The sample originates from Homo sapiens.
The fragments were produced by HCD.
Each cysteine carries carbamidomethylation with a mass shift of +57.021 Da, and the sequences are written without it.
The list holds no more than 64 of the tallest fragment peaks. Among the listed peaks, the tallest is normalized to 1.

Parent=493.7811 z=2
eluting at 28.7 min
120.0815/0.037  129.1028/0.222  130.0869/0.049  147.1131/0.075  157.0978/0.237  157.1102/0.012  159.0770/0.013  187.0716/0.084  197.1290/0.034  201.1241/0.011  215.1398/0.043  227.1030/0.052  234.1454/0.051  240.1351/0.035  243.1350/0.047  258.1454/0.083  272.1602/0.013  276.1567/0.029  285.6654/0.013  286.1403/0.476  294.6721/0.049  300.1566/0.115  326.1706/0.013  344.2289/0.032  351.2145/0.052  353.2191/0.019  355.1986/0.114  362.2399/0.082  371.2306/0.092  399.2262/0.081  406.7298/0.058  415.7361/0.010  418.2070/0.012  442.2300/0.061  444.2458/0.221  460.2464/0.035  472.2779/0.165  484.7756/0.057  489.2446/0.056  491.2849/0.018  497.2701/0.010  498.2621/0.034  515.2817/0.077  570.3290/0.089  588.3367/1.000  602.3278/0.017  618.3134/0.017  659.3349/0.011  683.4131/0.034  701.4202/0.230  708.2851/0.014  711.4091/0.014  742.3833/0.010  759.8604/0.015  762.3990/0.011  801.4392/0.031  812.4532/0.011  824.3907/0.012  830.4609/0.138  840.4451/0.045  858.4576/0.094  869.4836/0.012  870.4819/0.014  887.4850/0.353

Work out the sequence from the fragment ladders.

The precursor at m/z 493.7811 with charge 2+ has a neutral mass of 985.548 Da.

The y ions, taken from the C-terminus, build up from water plus a proton (19.018):
y1 147.1131: +128.0953 = K
y2 234.1454: +87.0323 = S
y3 362.2399: +128.0945 = K
y4 491.2849: +129.0450 = E
y5 588.3367: +97.0518 = P
y6 701.4202: +113.0835 = L/I
y7 830.4609: +129.0407 = E
y8 887.4850: +57.0241 = G
Gap between the last y ion and the whole peptide (MH+): 99.07 = V

b ladder as read from the N-terminus, with a proton (1.007) as the base:
b 157.0978: +156.0905 = a gap that may be R, or G + V (this step gives no order)
b 286.1403: +129.0425 = E
b 399.2262: +113.0859 = L/I
b 840.4451: +441.2189 = a gap of unknown composition
From: last b ion; to: whole peptide (MH+ - H2O); difference: 128.10 = K

The peptide matched here is VGELPEKSK; its mass is calculated as 985.544 Da. Note that the steps do not separate L from I.

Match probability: 99%
Explained peaks: 588.3367 -> y5+; 286.1403 -> b3+; 887.4850 -> y8+; 157.0978 -> b2+; 701.4202 -> y6+; 129.1028 -> a2+; 444.2458 -> y8++; 830.4609 -> y7+; 300.1566 -> internal-GEL; 355.1986 -> internal-PEK; 371.2306 -> a4+; 570.3290 -> y5-H2O+; 187.0716 -> internal-GE; 258.1454 -> a3+; 362.2399 -> y3+; 399.2262 -> b4+; 147.1131 -> y1+; 442.2300 -> internal-PEKS; 406.7298 -> y7-H2O++; 484.7756 -> parent-H2O++; 227.1030 -> internal-PE; 351.2145 -> y6++; 234.1454 -> y2+; 294.6721 -> y5++; 130.0869 -> y1-NH3+; 243.1350 -> internal-EL; 840.4451 -> b8+; 215.1398 -> internal-EL-CO; 683.4131 -> y6-H2O+; 344.2289 -> y3-H2O+; 491.2849 -> y4+; 285.6654 -> y5-H2O++; 159.0770 -> internal-GE-CO; 812.4532 -> y7-H2O+; 415.7361 -> y7++